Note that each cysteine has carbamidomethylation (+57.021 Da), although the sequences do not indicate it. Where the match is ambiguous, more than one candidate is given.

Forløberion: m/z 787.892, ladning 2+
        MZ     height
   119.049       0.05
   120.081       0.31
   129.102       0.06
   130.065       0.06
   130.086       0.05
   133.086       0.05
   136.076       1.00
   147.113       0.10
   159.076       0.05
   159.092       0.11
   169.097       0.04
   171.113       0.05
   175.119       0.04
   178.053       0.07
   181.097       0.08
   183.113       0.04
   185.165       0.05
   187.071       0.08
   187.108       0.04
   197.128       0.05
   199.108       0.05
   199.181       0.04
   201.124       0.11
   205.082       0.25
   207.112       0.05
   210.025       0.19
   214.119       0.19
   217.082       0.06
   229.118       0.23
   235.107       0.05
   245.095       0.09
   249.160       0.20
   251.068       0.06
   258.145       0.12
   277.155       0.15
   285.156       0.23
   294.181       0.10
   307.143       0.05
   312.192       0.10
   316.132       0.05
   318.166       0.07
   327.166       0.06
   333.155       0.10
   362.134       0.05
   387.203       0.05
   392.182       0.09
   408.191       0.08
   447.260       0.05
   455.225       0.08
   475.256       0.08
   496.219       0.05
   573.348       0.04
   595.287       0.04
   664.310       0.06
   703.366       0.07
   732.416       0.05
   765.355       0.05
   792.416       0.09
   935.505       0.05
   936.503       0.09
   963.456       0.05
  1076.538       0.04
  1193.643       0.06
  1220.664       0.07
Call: VNAFYSTPTLYLDA, probability 90%
Modifications: none | Elemental formula: C74H107N15O23 | Calculated mass: 1573.7664 Da | Explained intensity: 48% | Backbone bonds with an ion: 6 of 13 | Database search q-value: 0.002 | Protein's organism: Porites lobata | Observed mass: 1573.769 Da
Peak labels: 120.08 is imm F, 136.08 is imm Y, 187.07 is y2-H2O, 205.08 is y2, 214.12 is b2, 285.16 is b3, 294.18 is internal PTL-H2O, 312.19 is internal PTL, 318.17 is y3, 333.16 is internal NAF, 392.18 is internal YLD, 475.26 is internal PTLY, 496.22 is internal NAFY, 595.29 is b5, 664.31 is b6-H2O, 703.37 is internal PTLYLD, 765.36 is b7-H2O, 792.42 is y7, 963.46 is b9-H2O, 1076.54 is b10-H2O

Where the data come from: The specimen is from Porites lobata. Coral host S9 fraction in 6 M urea, centrifuged to remove zooxanthellae; reduced, alkylated, trypsin-digested; nanoLC C18 (5-35% acetonitrile, 90 min) on Q Exactive, top-20 DDA, triplicate injections, QC every 5th injection. Conditions of this sample: material: coral fragment; extract: host S9 post-mitochondrial protein fraction, tryptic digest. Protease used: trypsin. Instrument: Q Exactive; fragmentation: HCD.